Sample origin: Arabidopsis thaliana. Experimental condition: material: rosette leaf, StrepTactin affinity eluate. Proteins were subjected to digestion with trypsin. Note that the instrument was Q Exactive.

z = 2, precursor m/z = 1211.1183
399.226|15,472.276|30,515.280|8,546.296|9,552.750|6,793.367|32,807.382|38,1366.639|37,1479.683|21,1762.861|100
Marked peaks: 399.226 -> b4; 807.382 -> y8; 1366.639 -> y14; 1479.683 -> y15; 1762.861 -> y18
Likeliest peptide: VLDALFPSVLGGTC(+57.02)AIPGAFGC(+71.04)GK
Confidence in the match: very weak, 35%